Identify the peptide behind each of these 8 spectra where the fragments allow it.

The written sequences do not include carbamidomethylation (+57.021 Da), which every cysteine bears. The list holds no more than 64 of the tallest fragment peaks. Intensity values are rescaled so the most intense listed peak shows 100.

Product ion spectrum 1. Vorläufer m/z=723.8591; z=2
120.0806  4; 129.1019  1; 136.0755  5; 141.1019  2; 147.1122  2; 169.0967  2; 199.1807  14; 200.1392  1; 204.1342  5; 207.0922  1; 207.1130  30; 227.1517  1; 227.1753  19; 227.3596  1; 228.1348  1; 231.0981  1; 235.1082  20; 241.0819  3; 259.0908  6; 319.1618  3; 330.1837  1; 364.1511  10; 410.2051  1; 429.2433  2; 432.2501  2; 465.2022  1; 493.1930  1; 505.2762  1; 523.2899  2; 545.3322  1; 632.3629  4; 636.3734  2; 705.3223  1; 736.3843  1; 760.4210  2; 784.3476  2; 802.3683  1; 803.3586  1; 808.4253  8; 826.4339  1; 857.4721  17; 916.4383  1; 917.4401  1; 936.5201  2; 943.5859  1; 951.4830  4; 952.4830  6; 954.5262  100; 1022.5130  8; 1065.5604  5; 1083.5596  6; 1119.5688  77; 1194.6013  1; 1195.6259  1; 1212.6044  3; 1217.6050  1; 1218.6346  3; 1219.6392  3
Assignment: SFEEPPQSILGDK
Probability correct: 0.98
Elemental formula: C64H99N15O23 | From protein: Nesprin-1-like isoform X1 (LOC113497210, A0A7E5VVT2) | Order not fixed by the main ion series: S1-F2, G11-D12
Peak labels:
147.1122  y1
319.1618  y3
432.2501  y4
545.3322  y5
632.3629  y6
760.4210  y7
857.4721  y8
429.2433  y8(2+)
954.5262  y9
1083.5596  y10
1212.6044  y11
235.1082  b2
364.1511  b3
493.1930  b4
129.1019  y1-18
936.5201  y9-18
1065.5604  y10-18
1194.6013  y11-18
207.1130  a2
465.2022  a4
199.1807  IL-28 internal
227.1753  IL internal
231.0981  EE-28 internal
241.0819  EE-18 internal
259.0908  EE internal
410.2051  PPQS internal
523.2899  PPQSI internal
636.3734  PPQSIL internal
120.0806  immonium F

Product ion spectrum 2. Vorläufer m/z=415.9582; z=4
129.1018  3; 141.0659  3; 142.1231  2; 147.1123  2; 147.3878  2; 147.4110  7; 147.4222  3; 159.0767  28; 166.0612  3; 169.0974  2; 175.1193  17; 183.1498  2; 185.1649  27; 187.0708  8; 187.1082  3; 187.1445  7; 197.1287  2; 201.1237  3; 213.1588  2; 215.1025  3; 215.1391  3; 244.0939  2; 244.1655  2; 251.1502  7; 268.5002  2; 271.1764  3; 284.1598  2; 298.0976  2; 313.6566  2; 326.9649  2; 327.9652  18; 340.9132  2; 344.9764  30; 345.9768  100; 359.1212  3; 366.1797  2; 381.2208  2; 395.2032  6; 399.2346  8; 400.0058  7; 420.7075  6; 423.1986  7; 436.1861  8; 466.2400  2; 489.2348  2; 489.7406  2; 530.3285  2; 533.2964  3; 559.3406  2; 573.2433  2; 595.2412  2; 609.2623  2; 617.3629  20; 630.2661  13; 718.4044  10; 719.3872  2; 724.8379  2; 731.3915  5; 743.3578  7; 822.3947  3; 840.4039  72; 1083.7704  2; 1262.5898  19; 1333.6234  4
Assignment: LVDAGDIHPIGHCEK
Probability correct: 0.99
Elemental formula: C71H113N21O23S | From protein: Polycomb protein Scm (LOC113497976, A0A7E5VZ58) | Order not fixed by the main ion series: L1-V2, G5-I7, C13-E14
Peak labels:
147.1123  y1
436.1861  y3
573.2433  y4
630.2661  y5
743.3578  y6
840.4039  y7
420.7075  y7(2+)
489.2348  y8(2+)
1262.5898  y11
1333.6234  y12
724.8379  y13(2+)
213.1588  b2
129.1018  y1-18
822.3947  y7-18
381.2208  b4-18
185.1649  a2
244.0939  DAG internal
359.1212  DAGD internal
366.1797  DIH internal
423.1986  GDIH internal
489.7406  y8(2+) isotope

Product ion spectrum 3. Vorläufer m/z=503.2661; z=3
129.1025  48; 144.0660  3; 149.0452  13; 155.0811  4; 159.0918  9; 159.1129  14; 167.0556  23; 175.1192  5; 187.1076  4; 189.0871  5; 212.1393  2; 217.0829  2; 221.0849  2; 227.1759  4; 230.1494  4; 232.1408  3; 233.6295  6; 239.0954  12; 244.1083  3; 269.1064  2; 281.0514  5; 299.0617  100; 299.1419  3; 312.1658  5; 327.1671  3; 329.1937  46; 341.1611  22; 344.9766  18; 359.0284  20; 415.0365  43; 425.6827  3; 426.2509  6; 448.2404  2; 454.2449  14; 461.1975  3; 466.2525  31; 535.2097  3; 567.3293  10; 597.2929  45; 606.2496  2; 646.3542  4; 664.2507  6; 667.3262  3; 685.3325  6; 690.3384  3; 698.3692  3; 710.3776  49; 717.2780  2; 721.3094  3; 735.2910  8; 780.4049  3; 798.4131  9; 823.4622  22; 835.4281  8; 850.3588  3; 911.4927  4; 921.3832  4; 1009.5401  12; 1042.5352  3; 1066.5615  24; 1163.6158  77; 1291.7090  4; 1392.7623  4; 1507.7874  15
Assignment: DTKPGWLLMHPGR
Probability correct: 0.99
Elemental formula: C68H106N20O17S | From protein: procollagen-lysine 5-dioxygenase (LOC113495745, A0A7E5VQ53) | Order not fixed by the main ion series: none
Peak labels:
175.1192  y1
232.1408  y2
329.1937  y3
466.2525  y4
233.6295  y4(2+)
597.2929  y5
710.3776  y6
823.4622  y7
1009.5401  y8
1066.5615  y9
1163.6158  y10
1291.7090  y11
646.3542  y11(2+)
1392.7623  y12
217.0829  b2
685.3325  b6
798.4131  b7
911.4927  b8
1042.5352  b9
312.1658  y3-17
448.2404  y4-18
327.1671  b3-18
667.3262  b6-18
780.4049  b7-18
189.0871  a2
1507.7874  prec
155.0811  PG internal
212.1393  TK-18 internal
227.1759  LL internal
230.1494  TK internal
244.1083  GW internal
269.1064  MH internal
341.1611  PGW internal
454.2449  PGWL internal
567.3293  PGWLL internal
698.3692  PGWLLM internal
159.0918  immonium W

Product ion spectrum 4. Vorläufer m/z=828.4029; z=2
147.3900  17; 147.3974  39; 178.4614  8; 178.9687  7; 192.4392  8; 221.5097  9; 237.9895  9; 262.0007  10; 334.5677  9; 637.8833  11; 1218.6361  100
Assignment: NADHPVATVTDSTATR
Probability correct: 0.60
Could also be: other (0.40)
Peak labels:
1218.6361  y12

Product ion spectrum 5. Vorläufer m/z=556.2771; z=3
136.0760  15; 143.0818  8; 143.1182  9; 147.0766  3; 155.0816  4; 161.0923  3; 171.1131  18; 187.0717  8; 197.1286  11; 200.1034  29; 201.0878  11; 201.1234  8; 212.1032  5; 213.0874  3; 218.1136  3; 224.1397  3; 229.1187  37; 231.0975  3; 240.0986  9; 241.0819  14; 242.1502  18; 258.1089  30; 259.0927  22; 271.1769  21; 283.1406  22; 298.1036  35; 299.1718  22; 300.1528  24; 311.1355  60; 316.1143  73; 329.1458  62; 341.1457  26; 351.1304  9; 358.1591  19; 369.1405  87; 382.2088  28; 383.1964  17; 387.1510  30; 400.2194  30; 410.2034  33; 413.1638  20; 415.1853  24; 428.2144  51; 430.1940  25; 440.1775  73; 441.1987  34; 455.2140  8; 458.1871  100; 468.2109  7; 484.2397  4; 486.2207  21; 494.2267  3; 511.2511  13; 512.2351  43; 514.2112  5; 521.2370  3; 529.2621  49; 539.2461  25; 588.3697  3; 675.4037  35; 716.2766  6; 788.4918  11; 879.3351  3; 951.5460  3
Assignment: AEQEEEYISNTLLK
Probability correct: 0.99
Elemental formula: C72H115N17O28 | Order not fixed by the main ion series: A1-E2, N10-K14
Peak labels:
588.3697  y5
675.4037  y6
788.4918  y7
951.5460  y8
201.0878  b2
329.1458  b3
458.1871  b4
716.2766  b6
879.3351  b7
311.1355  b3-18
440.1775  b4-18
430.1940  a4
369.1405  EQE-18 internal
387.1510  EQE internal
136.0760  immonium Y

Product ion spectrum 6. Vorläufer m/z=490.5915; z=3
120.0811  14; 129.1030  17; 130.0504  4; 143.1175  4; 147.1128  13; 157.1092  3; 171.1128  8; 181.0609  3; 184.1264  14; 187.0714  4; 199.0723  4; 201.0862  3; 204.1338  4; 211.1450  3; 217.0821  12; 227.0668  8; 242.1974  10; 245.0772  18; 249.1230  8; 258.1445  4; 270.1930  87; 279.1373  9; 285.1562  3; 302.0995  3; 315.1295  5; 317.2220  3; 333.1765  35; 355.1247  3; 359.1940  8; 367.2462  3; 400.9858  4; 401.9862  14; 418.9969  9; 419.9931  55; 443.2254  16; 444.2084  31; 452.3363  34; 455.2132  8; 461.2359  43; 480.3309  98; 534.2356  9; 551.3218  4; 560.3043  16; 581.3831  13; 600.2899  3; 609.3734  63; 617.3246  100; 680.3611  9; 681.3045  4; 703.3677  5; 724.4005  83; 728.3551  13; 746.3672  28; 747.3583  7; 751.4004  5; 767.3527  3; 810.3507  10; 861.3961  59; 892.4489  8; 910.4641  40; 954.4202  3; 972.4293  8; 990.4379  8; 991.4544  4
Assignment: RIPLEDEGVQGEK
Probability correct: 0.99
Elemental formula: C62H104N18O23 | From protein: 28S ribosomal protein S11, mitochondrial (LOC113496670, A0A7E5VTU0) | Order not fixed by the main ion series: R1-I2, G11-E12
Peak labels:
147.1128  y1
333.1765  y3
461.2359  y4
560.3043  y5
617.3246  y6
746.3672  y7
861.3961  y8
990.4379  y9
270.1930  b2
367.2462  b3
184.1264  b3(2+)
480.3309  b4
609.3734  b5
724.4005  b6
910.4641  b8
129.1030  y1-18
258.1445  y2-18
443.2254  y4-18
444.2084  y4-17
728.3551  y7-18
972.4293  y9-18
892.4489  b8-18
242.1974  a2
452.3363  a4
187.0714  EG internal
211.1450  IP internal
217.0821  ED-28 internal
227.0668  ED-18 internal
245.0772  ED internal
285.1562  GVQ internal
302.0995  DEG internal
315.1295  QGE internal
455.2132  PLED internal

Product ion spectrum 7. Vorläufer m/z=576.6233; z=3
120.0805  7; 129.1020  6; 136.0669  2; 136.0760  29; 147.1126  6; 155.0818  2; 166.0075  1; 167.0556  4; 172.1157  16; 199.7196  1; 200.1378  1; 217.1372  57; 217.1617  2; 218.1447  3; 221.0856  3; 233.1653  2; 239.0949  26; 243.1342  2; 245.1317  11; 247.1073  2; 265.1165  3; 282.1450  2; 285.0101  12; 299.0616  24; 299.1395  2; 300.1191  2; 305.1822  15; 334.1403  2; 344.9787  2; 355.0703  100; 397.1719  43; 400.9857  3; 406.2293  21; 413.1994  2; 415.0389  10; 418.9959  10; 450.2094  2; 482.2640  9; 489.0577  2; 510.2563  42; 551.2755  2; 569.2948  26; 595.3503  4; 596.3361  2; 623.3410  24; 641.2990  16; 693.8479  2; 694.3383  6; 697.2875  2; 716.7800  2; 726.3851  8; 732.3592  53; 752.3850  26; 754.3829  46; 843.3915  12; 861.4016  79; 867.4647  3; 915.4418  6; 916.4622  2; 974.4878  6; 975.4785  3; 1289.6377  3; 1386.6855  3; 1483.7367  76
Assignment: MIPPSDLIEYYTSAK
Probability correct: 0.99
Elemental formula: C79H122N16O25S | From protein: Large ribosomal subunit protein uL15m (LOC113493479, A0A7E5VG64) | Order not fixed by the main ion series: M1-I2, S5-D6, S13-A14
Peak labels:
147.1126  y1
305.1822  y3
406.2293  y4
569.2948  y5
732.3592  y6
861.4016  y7
974.4878  y8
1289.6377  y11
1386.6855  y12
693.8479  y12(2+)
1483.7367  y13
245.1317  b2
641.2990  b6
754.3829  b7
867.4647  b8
129.1020  y1-18
200.1378  y2-18
843.3915  y7-18
217.1372  a2
726.3851  a7
243.1342  IE internal
282.1450  PPS internal
300.1191  PSD internal
397.1719  PPSD internal
510.2563  PPSDL internal
623.3410  PPSDLI internal
136.0760  immonium Y

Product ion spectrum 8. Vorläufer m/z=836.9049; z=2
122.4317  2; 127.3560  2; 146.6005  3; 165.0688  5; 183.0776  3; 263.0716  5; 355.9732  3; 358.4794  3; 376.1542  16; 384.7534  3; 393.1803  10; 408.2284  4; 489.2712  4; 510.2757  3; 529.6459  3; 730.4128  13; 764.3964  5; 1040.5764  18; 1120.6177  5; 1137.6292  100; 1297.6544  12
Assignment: IDM[Oxidation]CPPNVLQDNLK
Probability correct: 0.90
Elemental formula: C70H117N19O24S2 | Order not fixed by the main ion series: I1-M3, P6-V8, L9-Q10, D11-K14
Peak labels:
489.2712  y4
730.4128  y6
1040.5764  y9
1137.6292  y10
1297.6544  y11
376.1542  b3
263.0716  DM[Oxidation] internal
408.2284  PPNV internal

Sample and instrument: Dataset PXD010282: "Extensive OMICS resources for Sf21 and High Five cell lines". Organisms in this study: Spodoptera frugiperda and Trichoplusia ni. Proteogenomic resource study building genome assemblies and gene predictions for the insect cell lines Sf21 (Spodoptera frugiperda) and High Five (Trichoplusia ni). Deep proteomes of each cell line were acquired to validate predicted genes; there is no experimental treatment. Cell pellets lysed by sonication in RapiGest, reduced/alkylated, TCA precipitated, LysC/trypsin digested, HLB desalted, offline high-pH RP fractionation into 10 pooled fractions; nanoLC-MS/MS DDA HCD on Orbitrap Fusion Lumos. Proteins were proteolysed with trypsin. The peak lists were processed by MaxQuant, which moves fragments of known charge to their 1+ m/z.